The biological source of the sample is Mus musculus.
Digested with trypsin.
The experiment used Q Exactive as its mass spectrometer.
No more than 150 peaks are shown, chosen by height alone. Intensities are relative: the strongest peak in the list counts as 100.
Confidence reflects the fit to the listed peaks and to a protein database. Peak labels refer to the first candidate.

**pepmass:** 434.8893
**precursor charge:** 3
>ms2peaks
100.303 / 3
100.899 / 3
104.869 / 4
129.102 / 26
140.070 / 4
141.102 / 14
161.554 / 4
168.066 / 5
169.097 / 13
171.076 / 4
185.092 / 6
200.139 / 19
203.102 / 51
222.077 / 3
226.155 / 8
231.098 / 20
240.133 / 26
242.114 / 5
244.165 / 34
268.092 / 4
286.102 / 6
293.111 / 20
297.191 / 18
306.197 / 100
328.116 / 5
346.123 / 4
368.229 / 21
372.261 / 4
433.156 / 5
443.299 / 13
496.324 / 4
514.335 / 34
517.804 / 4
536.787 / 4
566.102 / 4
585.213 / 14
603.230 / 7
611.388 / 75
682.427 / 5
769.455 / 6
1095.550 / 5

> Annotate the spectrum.
244.17 [y2]; 372.26 [y3]; 443.30 [y4]; 514.34 [y5]; 611.39 [y6]; 306.20 [y6^2]; 682.43 [y7]; 769.46 [y8]; 536.79 [y11^2]; 231.10 [b2]; 346.12 [b3]; 433.16 [b4]; 129.10 [y1-18]; 226.16 [y2-18]; 328.12 [b3-18]; 603.23 [b6-18]; 203.10 [a2]; 141.10 [int(AP-28)]; 169.10 [int(AP)]; 200.14 [int(AK)]; 240.13 [int(APA)]; 297.19 [int(AKP)]; 368.23 [int(PAAK)]

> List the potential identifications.
- TEN[+0.9840]STSAPAAKPK (prob. 99%)

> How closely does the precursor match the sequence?
A theoretical m/z of 434.8894 puts the error at -0.2 ppm.